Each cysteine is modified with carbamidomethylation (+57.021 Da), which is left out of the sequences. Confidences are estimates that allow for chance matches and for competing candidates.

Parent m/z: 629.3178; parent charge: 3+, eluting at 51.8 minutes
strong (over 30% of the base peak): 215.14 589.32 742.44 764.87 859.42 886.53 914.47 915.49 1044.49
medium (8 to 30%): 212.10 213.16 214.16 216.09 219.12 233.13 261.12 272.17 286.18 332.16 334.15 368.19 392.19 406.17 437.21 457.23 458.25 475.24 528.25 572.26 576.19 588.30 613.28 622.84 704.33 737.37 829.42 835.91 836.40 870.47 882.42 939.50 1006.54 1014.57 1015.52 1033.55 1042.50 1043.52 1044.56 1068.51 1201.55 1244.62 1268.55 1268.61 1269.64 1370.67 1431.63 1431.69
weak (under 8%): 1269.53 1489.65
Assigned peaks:
mz,ion
272.17,y2
742.44,y6
1033.55,y8
622.84,y10^2
737.37,y12^2
859.42,y14^2
528.25,b5
1201.55,b11
Best candidate: APMIDNPNYQGVWKPR (highly likely)
Formula: C85H128N24O23S; Monoisotopic mass: 1884.9305 Da; Mass error: +0.6 ppm; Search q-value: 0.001; Precursor neutral mass: 1884.932 Da

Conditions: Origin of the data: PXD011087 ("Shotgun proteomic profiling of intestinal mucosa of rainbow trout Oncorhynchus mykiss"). Origin (species): Oncorhynchus mykiss. enzyme=trypsin. For these measurements the instrument was TripleTOF 5600.